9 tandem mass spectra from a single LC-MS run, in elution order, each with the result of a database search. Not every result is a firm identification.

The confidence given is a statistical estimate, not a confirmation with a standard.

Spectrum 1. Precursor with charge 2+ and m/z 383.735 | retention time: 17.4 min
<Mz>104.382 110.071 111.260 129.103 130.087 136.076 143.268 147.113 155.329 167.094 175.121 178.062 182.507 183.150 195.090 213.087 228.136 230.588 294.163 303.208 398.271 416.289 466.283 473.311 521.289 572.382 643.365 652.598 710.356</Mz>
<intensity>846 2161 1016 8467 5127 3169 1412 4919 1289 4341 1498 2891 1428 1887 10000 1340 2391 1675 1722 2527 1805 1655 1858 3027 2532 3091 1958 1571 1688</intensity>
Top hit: GHVGLGVK
Assignment confidence: 99%
Chemical formula: C34H59N11O9; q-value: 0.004; Specificity: one end was not made by the enzyme; Order not fixed by the main ion series: G1-H2
Identified fragments:
| m/z | ion |
|---|---|
| 195.090 | b(2) |
| 129.103 | y(1)-H2O |
| 130.087 | y(1)-NH3 |
| 147.113 | y(1) |
| 167.094 | a(2) |
| 572.382 | y(6) |
| 473.311 | y(5) |
| 521.289 | b(6) |
| 303.208 | y(3) |
| 228.136 | int(GLG) |
| 110.071 | Imm-H |
| 294.163 | b(3) |
| 416.289 | y(4) |

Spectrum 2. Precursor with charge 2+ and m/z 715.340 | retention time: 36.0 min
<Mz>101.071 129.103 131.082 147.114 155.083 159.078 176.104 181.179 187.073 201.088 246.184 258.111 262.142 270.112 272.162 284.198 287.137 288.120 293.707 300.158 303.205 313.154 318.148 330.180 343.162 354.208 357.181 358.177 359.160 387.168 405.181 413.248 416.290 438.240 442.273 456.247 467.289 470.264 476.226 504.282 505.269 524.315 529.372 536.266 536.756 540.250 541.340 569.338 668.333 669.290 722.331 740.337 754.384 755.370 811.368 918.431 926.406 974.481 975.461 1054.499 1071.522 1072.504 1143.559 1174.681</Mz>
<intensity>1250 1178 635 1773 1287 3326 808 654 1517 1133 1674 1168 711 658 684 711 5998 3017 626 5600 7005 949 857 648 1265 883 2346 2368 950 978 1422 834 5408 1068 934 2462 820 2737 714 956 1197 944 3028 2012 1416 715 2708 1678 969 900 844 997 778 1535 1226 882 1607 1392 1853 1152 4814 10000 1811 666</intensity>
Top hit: TGQAPGYSYTAAN[Deamidated]K
Assignment confidence: 99%
Chemical formula: C62H92N16O23; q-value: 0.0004; Order not fixed by the main ion series: T1-G2, T10-A12
Identified fragments:
| m/z | ion |
|---|---|
| 1072.504 | y(10) |
| 287.137 | b(3) |
| 159.078 | b(2) |
| 358.177 | b(4) |
| 975.461 | y(9) |
| 1143.559 | y(11) |
| 147.114 | y(1) |
| 755.370 | y(7) |
| 405.181 | int(PGYS) |
| 536.756 | y(10)++ |
| 101.071 | Imm-Q |
| 505.269 | y(5) |
| 129.103 | y(1)-H2O |
| 258.111 | int(AAN[Deamidated]) |
| 1054.499 | y(10)-H2O |
| 668.333 | y(6) |
| 359.160 | int(TAAN[Deamidated]) |
| 918.431 | y(8) |
| 318.148 | int(PGY) |
| 262.142 | y(2) |
| 270.112 | b(3)-NH3 |
| 330.180 | a(4) |
| 131.082 | a(2) |

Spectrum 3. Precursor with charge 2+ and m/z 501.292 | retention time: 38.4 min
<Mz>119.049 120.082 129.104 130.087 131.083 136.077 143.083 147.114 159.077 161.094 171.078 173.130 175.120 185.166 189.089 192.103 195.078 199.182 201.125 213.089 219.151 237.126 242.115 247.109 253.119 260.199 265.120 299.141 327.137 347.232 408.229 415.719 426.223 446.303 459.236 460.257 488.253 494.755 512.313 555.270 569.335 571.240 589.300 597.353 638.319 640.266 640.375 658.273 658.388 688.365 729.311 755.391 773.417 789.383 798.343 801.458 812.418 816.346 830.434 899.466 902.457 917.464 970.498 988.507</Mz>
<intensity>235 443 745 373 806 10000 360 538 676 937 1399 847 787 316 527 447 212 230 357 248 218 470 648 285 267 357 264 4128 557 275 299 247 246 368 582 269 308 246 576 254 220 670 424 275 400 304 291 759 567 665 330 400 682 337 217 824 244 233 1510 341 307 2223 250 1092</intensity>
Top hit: TVIVTPSQ[Deamidated]R
Assignment confidence: 55%
Identified fragments:
| m/z | ion |
|---|---|
| 173.130 | a(2) |
| 801.458 | y(7) |
| 175.120 | y(1) |
| 688.365 | y(6) |
| 589.300 | y(5) |
| 201.125 | b(2) |
| 488.253 | y(4) |

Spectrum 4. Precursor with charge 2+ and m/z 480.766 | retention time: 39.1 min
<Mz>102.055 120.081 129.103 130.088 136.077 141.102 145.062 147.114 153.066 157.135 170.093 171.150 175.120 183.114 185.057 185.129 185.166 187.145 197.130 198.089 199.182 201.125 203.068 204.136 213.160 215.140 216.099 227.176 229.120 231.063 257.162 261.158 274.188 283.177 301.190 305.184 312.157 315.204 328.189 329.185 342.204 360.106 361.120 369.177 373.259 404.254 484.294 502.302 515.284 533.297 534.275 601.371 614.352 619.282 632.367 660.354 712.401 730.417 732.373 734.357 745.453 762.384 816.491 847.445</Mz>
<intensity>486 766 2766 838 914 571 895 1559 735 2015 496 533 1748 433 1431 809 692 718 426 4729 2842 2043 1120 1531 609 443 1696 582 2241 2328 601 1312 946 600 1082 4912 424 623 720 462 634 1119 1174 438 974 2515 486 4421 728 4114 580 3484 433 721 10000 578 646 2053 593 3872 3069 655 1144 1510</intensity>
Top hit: IIAQ[Deamidated]C[Carbamidomethyl]LNK
Assignment confidence: 80%
Identified fragments:
| m/z | ion |
|---|---|
| 734.357 | y(6) |
| 199.182 | a(2) |
| 129.103 | y(1)-H2O |
| 147.114 | y(1) |
| 847.445 | y(7) |
| 261.158 | y(2) |
| 130.088 | y(1)-NH3 |
| 227.176 | b(2) |
| 534.275 | y(4) |

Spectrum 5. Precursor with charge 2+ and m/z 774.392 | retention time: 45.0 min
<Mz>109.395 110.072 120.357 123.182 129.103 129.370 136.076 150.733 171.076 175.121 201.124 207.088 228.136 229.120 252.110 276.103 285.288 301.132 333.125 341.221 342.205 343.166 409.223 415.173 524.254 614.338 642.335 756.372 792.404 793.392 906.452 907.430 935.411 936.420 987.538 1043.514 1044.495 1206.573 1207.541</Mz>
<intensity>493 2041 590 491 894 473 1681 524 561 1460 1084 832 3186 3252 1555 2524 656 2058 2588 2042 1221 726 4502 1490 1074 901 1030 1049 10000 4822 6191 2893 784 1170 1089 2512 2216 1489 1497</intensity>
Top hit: VQ[Deamidated]IYHNPTANSFR
Assignment confidence: 95%
Chemical formula: C69H102N20O21; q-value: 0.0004; Order not fixed by the main ion series: V1-Q2, P7-N10, S11-F12
Identified fragments:
| m/z | ion |
|---|---|
| 792.404 | y(7) |
| 906.452 | y(8) |
| 409.223 | y(3) |
| 229.120 | b(2) |
| 1043.514 | y(9) |
| 301.132 | int(YH) |
| 110.072 | Imm-H |
| 136.076 | Imm-Y |
| 252.110 | int(HN) |
| 1206.573 | y(10) |
| 175.121 | y(1) |
| 342.205 | b(3) |
| 201.124 | a(2) |
| 756.372 | b(6) |
| 642.335 | b(5) |
| 614.338 | a(5) |

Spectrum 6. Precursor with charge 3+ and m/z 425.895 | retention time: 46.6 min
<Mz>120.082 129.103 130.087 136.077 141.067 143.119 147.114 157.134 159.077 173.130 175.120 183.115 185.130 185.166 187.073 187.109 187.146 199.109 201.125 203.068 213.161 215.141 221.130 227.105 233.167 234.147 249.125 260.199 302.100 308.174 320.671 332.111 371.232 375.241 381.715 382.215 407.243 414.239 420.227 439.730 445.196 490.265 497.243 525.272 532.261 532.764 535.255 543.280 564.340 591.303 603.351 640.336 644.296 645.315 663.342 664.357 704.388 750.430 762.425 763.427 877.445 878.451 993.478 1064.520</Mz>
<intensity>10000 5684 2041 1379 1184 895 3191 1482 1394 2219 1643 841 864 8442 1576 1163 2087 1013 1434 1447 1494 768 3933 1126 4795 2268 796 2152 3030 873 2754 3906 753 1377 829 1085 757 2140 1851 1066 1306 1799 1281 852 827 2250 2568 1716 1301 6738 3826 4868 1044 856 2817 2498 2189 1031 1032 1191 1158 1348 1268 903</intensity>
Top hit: VIADN[Deamidated]VKDWSK
Assignment confidence: 99%
Chemical formula: C57H90N14O19; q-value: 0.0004; Order not fixed by the main ion series: V1-I2, A3-D4, V6-K7
Identified fragments:
| m/z | ion |
|---|---|
| 185.166 | a(2) |
| 129.103 | y(1)-H2O |
| 147.114 | y(1) |
| 302.100 | int(ADN[Deamidated]) |
| 535.255 | y(4) |
| 234.147 | y(2) |
| 130.087 | y(1)-NH3 |
| 420.227 | y(3) |
| 213.161 | b(2) |
| 877.445 | y(7) |
| 762.425 | y(6) |
| 381.715 | y(6)++ |
| 532.261 | y(9)++ |

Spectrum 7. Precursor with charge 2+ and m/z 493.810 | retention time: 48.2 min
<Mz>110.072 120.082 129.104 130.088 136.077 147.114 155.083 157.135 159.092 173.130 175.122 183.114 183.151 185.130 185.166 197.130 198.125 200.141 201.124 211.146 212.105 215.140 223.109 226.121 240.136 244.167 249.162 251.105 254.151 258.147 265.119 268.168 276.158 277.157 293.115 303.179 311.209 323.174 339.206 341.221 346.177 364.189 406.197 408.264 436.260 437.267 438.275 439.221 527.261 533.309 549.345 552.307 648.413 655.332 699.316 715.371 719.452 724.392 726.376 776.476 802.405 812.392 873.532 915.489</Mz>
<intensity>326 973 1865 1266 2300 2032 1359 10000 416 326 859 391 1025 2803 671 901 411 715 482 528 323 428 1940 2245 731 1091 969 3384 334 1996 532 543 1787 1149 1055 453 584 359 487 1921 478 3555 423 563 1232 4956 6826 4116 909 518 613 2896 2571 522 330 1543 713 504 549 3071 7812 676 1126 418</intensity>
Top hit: LPGAPLPPPK
Assignment confidence: 99%
Chemical formula: C48H79N11O11; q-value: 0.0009; Specificity: one end was not made by the enzyme; Order not fixed by the main ion series: none
Identified fragments:
| m/z | ion |
|---|---|
| 438.275 | y(4) |
| 437.267 | y(9)++ |
| 776.476 | y(8) |
| 648.413 | y(6) |
| 226.121 | int(PGA) |
| 147.114 | y(1) |
| 341.221 | y(3) |
| 129.104 | y(1)-H2O |
| 130.088 | y(1)-NH3 |
| 436.260 | b(5) |
| 873.532 | y(9) |
| 244.167 | y(2) |
| 183.151 | a(2) |
| 719.452 | y(7) |
| 549.345 | b(6) |
| 311.209 | a(4) |
| 408.264 | a(5) |
| 268.168 | b(3) |
| 211.146 | b(2) |
| 533.309 | int(PGAPLP) |
| 339.206 | b(4) |
| 323.174 | int(PGAP) |

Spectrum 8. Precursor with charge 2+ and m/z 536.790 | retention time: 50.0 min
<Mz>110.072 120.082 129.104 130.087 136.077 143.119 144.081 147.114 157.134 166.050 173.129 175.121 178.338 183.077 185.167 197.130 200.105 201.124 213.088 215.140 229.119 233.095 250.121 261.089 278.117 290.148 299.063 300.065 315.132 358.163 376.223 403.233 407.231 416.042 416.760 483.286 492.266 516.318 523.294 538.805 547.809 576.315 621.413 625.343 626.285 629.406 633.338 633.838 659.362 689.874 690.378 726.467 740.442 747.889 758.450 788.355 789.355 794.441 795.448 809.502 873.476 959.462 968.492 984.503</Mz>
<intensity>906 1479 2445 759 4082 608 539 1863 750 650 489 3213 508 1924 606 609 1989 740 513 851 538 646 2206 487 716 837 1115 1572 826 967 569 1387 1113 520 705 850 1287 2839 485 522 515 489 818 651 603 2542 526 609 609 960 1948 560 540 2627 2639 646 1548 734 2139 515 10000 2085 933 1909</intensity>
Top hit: QADVN[Deamidated]LVNAK
Assignment confidence: 35%
Other possibilities: QADVNLVN[Deamidated]AK (15%)
The peaks do not settle the modification site.
Identified fragments under the best match:
| m/z | ion |
|---|---|
| 873.476 | y(8) |
| 758.450 | y(7) |
| 129.104 | y(1)-H2O |
| 200.105 | b(2) |
| 183.077 | b(2)-NH3 |
| 147.114 | y(1) |
| 315.132 | b(3) |
| 130.087 | y(1)-NH3 |
| 201.124 | y(2)-NH3 |

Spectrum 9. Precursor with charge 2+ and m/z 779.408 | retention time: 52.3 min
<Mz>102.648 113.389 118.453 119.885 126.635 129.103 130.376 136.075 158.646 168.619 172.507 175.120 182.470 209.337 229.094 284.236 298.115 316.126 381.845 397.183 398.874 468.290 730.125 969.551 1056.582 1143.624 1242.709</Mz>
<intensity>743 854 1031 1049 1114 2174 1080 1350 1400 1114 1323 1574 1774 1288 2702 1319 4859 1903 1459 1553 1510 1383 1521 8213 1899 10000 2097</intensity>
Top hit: NNSVSSPLQSLQQR
Assignment confidence: 90%
Chemical formula: C63H108N22O24; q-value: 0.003; Specificity: one end was not made by the enzyme; Order not fixed by the main ion series: P7-Q13
Identified fragments:
| m/z | ion |
|---|---|
| 1143.624 | y(10) |
| 969.551 | y(8) |
| 298.115 | b(3)-H2O |
| 229.094 | b(2) |
| 316.126 | b(3) |
| 1056.582 | y(9) |
| 175.120 | y(1) |
| 397.183 | b(4)-H2O |

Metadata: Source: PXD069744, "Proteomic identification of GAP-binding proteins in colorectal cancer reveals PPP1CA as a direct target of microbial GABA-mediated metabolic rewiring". The sample was prepared from Homo sapiens. Sample details: strain: RKO; material: cell lysate; health: colorectal cancer; treatment: glyceraldehyde 3-phosphate. Digestion protease: trypsin. Measured on Orbitrap Fusion Lumos (HCD).